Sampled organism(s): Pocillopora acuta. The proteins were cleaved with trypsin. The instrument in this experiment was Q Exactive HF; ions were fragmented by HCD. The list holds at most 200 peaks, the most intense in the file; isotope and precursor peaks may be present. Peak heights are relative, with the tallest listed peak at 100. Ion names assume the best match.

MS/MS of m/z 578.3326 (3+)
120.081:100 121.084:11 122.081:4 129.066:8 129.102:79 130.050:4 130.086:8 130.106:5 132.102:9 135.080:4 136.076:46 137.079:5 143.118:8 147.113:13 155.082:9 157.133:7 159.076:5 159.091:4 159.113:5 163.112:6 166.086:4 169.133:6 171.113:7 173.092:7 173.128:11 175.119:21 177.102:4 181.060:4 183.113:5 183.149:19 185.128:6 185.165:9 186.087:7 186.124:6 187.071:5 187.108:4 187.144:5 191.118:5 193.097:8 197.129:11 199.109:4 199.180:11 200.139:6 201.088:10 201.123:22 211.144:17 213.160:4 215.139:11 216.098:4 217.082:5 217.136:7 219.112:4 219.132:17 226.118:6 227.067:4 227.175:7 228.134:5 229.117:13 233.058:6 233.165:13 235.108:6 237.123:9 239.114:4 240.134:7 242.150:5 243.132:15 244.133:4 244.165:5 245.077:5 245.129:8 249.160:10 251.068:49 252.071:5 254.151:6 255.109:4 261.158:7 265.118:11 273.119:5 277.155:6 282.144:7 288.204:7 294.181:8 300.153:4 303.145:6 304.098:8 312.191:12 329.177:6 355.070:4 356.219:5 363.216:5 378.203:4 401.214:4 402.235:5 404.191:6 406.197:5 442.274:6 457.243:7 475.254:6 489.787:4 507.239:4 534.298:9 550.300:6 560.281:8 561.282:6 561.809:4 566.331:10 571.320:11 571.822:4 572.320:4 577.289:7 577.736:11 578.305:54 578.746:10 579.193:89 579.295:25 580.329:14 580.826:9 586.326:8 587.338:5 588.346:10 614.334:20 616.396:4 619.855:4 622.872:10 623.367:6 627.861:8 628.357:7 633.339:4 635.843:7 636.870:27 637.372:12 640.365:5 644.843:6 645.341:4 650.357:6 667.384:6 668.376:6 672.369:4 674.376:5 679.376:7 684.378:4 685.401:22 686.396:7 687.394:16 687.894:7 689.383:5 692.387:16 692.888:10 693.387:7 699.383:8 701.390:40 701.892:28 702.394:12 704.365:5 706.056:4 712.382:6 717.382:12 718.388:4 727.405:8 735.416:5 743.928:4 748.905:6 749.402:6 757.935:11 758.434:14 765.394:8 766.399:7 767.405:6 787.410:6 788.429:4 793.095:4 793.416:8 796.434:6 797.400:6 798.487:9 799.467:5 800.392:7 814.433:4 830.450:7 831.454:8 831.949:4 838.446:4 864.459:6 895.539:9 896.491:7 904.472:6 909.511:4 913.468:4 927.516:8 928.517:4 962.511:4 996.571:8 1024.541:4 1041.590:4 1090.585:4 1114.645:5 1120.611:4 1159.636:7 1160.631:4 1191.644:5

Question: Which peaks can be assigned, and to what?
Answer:
* 219.132 = y2 +LS
* 838.446 = y7
* 273.119 = b3 +GSQ
* 401.214 = b4 +K
* 586.326 = b6 +GK
* 685.401 = b7 +V
* 895.539 = b9 +PL
* 996.571 = b10 +T
* 1159.636 = b11 +Y
* 580.329 = b11(2+)
* 636.870 = b12(2+) +L
* 701.390 = b13(2+) +E
* 757.935 = b14(2+) +L
* 201.123 = y2-H2O
* 255.109 = b3-H2O
* 667.384 = b7-H2O
* 668.376 = b7-NH3
* 489.787 = b10-H2O(2+)
* 571.320 = b11-H2O(2+)
* 627.861 = b12-H2O(2+)
* 692.387 = b13-H2O(2+)
* 245.129 = a3
* 294.181 = int PLT-H2O
* 312.191 = int PLT
* 356.219 = int LEL
* 378.203 = int LTY
* 406.197 = int YLE
* 442.274 = int QKGK
* 475.254 = int PLTY
* 717.382 = int PLTYLE
* 136.076 = Imm-Y
* 137.079 = Imm-Y+i
* 571.822 = b11-H2O(2+)+i
* 572.320 = b11-H2O(2+)+2i
* 580.826 = b11(2+)+i
* 637.372 = b12(2+)+i
* 692.888 = b13-H2O(2+)+i
* 693.387 = b13-H2O(2+)+2i
* 701.892 = b13(2+)+i
* 702.394 = b13(2+)+2i
* 718.388 = int PLTYLE+i
* 758.434 = b14(2+)+i
* 1160.631 = b11+i

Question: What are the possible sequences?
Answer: GSQKGKVPLTYLELLS
Assignment confidence: 99%

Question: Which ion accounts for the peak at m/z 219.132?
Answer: m/z: 219.132 | Ion: y2 | Description: the last 2 residues (LS), charge 1+